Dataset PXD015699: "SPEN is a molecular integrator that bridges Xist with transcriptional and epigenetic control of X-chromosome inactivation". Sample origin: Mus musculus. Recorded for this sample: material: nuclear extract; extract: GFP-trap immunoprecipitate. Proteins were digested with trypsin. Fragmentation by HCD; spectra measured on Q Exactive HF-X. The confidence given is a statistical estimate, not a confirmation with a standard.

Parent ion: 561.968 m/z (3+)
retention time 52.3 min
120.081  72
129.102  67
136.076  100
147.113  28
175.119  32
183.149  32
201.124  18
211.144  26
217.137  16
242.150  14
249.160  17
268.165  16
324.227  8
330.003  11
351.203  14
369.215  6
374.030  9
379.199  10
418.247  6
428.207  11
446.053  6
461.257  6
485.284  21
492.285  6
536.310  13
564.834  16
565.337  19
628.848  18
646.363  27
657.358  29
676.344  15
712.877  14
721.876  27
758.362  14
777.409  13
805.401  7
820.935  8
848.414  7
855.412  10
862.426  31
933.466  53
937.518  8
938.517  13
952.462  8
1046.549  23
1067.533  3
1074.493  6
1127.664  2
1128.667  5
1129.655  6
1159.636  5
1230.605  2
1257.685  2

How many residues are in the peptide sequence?
A total of 16 residues.

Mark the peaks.
129.102 is y1-H2O, 933.466 is y8, 862.426 is y7, 657.358 is y12^2+, 147.113 is y1, 721.876 is y13^2+, 1046.549 is y9, 628.848 is y11^2+, 268.165 is internal GPL, 242.150 is b3, 758.362 is y6-NH3, 712.877 is y13-H2O^2+, 379.199 is y6-H2O^2+, 324.227 is internal PLL, 418.247 is y3, 1159.636 is y10

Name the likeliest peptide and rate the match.
AGIEGPLLASEVERDK (very strong, 99%)